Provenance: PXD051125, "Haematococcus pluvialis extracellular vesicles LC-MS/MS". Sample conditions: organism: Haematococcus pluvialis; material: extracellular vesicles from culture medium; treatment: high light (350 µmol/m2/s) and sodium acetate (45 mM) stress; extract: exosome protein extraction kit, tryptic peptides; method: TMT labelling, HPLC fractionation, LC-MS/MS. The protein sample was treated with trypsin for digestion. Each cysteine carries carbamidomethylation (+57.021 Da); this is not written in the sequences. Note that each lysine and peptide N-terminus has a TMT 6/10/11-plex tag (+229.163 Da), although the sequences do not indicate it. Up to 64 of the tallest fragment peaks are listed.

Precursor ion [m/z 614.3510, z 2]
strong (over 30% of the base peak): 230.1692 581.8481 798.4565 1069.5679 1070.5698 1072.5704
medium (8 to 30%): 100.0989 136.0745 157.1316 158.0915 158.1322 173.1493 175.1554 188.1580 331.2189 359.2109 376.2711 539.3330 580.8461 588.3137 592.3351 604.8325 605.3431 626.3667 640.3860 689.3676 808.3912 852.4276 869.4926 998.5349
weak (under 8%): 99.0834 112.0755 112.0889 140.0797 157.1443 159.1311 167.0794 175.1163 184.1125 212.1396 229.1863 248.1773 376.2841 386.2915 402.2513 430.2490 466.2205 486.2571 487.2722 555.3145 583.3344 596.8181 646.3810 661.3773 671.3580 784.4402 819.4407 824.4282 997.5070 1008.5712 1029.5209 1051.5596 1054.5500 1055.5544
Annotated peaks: 376.2711 [y1], 539.3330 [y2], 640.3860 [y3], 798.4565 [y5], 869.4926 [y6], 359.2109 [b1], 430.2490 [b2], 487.2722 [b3], 588.3137 [b4], 689.3676 [b5], 852.4276 [b6], 671.3580 [b5-H2O], 331.2189 [a1], 402.2513 [a2], 824.4282 [a6], 605.3431 [parent-H2O 2+], 136.0745 [imm. Y], 230.1692 [intact tag]
Sequences that fit:
- EAGTTYK [99%]
Mass error: -3.1 ppm | Bond coverage: 6 of 6 | From protein: DNA-directed RNA polymerase (HaLaN_12931, A0A699Z1T4) | Protein positions: 87-93 | Observed mass: 1226.687 Da